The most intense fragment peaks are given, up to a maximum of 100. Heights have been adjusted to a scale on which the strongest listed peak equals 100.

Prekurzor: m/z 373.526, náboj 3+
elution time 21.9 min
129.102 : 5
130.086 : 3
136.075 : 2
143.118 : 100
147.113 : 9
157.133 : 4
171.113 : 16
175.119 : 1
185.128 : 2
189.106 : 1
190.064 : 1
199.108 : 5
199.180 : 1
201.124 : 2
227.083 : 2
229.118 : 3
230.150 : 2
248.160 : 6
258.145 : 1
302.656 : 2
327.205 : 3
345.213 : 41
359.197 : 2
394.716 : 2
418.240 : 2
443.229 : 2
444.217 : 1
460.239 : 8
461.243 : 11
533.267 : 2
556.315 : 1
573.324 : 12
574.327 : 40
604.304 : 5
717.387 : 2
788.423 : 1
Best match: NCLALADDRK (0.90)
PTMs: none | Calculated mass: 1117.5550 Da | Intensity explained: 12% | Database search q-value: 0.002 | Residues the ladder does not order: N1-L3, D8-R9
Assignments: y1 147.113, y1-18 129.102, y5 604.304, y1-17 130.086, y6^2+ 359.197, y4 533.267, y3 418.240, y6 717.387, y7^2+ 394.716, y5^2+ 302.656, a2 190.064, y7 788.423

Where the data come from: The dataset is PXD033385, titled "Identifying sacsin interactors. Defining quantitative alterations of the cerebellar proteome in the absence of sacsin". Species in the dataset: Homo sapiens and Mus musculus. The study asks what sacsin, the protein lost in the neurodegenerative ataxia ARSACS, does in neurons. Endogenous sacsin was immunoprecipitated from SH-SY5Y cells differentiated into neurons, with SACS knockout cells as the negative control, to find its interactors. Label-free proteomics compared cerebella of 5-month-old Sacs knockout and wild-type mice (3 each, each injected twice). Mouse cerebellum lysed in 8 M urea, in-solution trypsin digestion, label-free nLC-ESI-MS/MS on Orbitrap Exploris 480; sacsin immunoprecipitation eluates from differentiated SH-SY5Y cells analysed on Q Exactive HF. Recorded for this sample: strain: C57BL/6; material: cerebellum; genotype: Sacs knockout; extract: whole tissue lysate (8 M urea); method: Orbitrap Exploris 480. Protein digestion was performed with trypsin. Fragmentation mode: HCD.